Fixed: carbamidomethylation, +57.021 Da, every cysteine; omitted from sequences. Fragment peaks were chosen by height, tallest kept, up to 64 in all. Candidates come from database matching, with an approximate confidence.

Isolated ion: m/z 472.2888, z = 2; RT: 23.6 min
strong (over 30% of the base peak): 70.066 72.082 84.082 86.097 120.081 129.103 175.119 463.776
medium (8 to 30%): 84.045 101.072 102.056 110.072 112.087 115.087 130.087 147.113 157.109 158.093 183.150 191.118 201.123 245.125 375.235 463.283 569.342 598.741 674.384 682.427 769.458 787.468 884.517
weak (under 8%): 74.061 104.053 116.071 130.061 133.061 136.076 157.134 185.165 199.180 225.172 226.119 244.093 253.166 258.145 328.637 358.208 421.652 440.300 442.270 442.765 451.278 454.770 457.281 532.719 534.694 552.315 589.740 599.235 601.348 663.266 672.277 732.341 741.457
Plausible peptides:
* RLGIEISR (prob. 99%)
Elemental formula: C40H74N14O12
Calculated mass: 942.5611 Da
Precursor error: +2.1 ppm
Share of listed intensity explained: 52%
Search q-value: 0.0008
Taxon: Photorhabdus laumondii
Precursor neutral mass: 942.563 Da
Interpreted peaks:
84.045	imm. E-18
86.097	imm. L/I
102.056	imm. E
112.087	imm. R-17
157.109	y1-18
158.093	y1-17
175.119	y1
201.123	internal IS
245.125	y2-17
253.166	b2-17
358.208	y3-17
375.235	y3
440.300	b4
463.283	precursor-18^2
463.776	precursor-17^2
552.315	b5-17
569.342	b5
674.384	y6
682.427	b6
741.457	a7
769.458	b7
787.468	y7

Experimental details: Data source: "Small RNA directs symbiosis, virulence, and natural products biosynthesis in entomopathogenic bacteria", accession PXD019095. The sample comes from Photorhabdus laumondii. Peptides were produced with trypsin as the protease. Analysis was carried out on Q Exactive.